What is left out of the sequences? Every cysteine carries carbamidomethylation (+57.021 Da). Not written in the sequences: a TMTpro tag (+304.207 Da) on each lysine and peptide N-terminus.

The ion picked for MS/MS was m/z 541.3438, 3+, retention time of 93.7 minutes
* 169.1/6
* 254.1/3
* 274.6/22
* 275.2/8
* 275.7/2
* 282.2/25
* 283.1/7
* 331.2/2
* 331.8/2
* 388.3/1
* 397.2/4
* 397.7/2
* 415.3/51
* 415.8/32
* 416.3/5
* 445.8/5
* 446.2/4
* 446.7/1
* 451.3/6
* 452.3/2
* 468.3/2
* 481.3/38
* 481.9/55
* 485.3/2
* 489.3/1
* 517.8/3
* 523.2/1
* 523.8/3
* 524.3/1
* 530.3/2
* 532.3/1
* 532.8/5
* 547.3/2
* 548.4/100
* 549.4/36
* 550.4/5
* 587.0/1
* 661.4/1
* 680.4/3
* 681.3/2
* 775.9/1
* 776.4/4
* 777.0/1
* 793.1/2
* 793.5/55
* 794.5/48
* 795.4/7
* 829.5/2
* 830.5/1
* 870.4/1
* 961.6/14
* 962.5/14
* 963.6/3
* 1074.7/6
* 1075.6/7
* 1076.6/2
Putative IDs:
  DFLIPALPK (0.99)
Calculated monoisotopic mass: 1621.0100 Da | Mass error: -0.3 ppm | Protein: o-succinylbenzoate synthase (KY5_7740, A0A291QMH2) | Protein positions: 69-77 | Neutral mass: 1621.010 Da | Order taken from the database: D1-L3
Peak labels: 274.6 y2++ | 331.2 y3++ | 397.2 b4++ | 415.3 y5++ | 445.8 b5++ | 451.3 y1 | 452.3 y1 iso1 | 481.3 b6++ | 548.4 y2 | 549.4 y2 iso1 | 680.4 b3 | 681.3 b3 iso1 | 793.5 b4 | 829.5 y5 | 830.5 y5 iso1 | 961.6 b6 | 1074.7 b7

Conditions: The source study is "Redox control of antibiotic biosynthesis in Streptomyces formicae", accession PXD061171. Derived from Streptomyces formicae. Sample details: material: whole-cell biomass; medium: SFM agar; time: 5 days growth. The digest was prepared with trypsin. Peptides were fragmented with CID and the spectra were recorded on Orbitrap Eclipse. Fragment m/z values are accurate only to about 0.5.